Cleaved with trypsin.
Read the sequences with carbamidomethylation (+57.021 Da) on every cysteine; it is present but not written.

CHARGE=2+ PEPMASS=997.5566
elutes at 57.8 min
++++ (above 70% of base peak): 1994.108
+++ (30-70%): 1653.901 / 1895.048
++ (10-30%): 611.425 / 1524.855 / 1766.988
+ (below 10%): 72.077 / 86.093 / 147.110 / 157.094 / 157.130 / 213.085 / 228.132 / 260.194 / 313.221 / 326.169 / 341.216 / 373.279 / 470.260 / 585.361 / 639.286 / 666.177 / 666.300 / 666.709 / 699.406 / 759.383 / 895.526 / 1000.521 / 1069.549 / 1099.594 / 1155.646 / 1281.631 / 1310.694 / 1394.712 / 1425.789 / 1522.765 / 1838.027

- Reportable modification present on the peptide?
  No, none to report.

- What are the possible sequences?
  * VGAIEVNRPYPVNPDILK 99%

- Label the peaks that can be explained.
  147.11 is y_1 +K, 260.19 is y_2 +L, 373.28 is y_3 +I, 585.36 is y_5 +PD, 699.41 is y_6 +N, 895.53 is y_8 +PV, 1155.65 is y_10 +PY, 1425.79 is y_12 +NR, 1524.86 is y_13 +V, 1653.90 is y_14 +E, 1766.99 is y_15 +I, 1838.03 is y_16 +A, 1895.05 is y_17 +G, 157.09 is b_2 +VG, 228.13 is b_3 +A, 341.22 is b_4 +I, 470.26 is b_5 +E, 1099.59 is b_10, 1994.11 is p, 326.17 is internal-PDI

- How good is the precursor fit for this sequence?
  Taking 997.5571 as the calculated m/z, the error equals -0.5 ppm.